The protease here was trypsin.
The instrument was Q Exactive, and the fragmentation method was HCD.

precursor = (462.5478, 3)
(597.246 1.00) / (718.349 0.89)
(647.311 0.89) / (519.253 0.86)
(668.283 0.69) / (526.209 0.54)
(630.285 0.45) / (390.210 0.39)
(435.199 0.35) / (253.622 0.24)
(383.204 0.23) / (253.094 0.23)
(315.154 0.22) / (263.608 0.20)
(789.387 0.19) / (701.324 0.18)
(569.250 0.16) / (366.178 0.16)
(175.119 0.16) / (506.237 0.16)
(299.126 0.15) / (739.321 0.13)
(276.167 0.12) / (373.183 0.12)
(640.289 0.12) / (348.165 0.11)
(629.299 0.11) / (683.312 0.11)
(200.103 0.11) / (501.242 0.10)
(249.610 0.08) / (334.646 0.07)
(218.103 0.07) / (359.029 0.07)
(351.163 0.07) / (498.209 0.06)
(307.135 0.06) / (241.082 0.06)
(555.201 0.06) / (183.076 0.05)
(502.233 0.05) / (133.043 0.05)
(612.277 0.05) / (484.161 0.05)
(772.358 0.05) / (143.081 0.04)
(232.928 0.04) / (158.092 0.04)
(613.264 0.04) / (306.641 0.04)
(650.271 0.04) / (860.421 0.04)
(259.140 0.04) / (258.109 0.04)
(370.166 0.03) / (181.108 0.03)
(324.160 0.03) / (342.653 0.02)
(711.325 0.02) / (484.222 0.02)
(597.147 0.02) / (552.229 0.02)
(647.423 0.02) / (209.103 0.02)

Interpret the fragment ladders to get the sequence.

The precursor m/z of 462.5478 at charge 3+ translates to a neutral mass of 1384.622 Da.

Take water plus a proton (19.018) as the start and read the y series from the C-terminus:
y1 175.119: +156.101 = R
y2 276.167: +101.048 = T
y3 390.210: +114.043 = N
y4 519.253: +129.043 = E
y5 647.311: +128.058 = Q
y6 718.349: +71.038 = A
y7 789.387: +71.038 = A
y8 860.421: +71.034 = A
Subtracting the last y ion from MH+: 525.21 = an unresolved gap

b ladder, read from the N-terminal end, beginning with a proton (1.007):
b2 253.094: +252.087 = possibly D + H
b3 366.178: +113.084 = L/I
b4 526.209: +160.031 = C(+57.02)
b5 597.246: +71.037 = A
b6 668.283: +71.037 = A
b7 739.321: +71.038 = A

Combined: [252.087]LC[Carbamidomethyl]AAAQENTR. These steps give only the mass of each gap. Any L could be I.

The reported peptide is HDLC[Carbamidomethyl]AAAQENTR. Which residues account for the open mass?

Gap 252.087 -> HD (252.086)
Calculated mass 1384.615 Da; observed 1384.622 Da.

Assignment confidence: confident
Ions assigned: Imm-C(cam) 133.043, int. AA 143.081, y1-NH3+ 158.092, y1+ 175.119, int. AQ 200.103, b2+ 253.094, int. QE 258.109, y2-NH3+ 259.140, b4++ 263.608, y2+ 276.167, b5++ 299.126, y5-H2O++ 315.154, y5++ 324.160, b6++ 334.646, b3-H2O+ 348.165, y6-NH3++ 351.163, b3+ 366.178, b7++ 370.166, y3-NH3+ 373.183, y3+ 390.210, y4-H2O+ 501.242, y4+ 519.253, b4+ 526.209, a5+ 569.250, b5+ 597.246, y5-H2O+ 629.299, y5-NH3+ 630.285, a6+ 640.289, y5+ 647.311, b6-H2O+ 650.271, b6+ 668.283, y6-NH3+ 701.324, a7+ 711.325, y6+ 718.349, b7+ 739.321, y7-NH3+ 772.358, y7+ 789.387, y8+ 860.421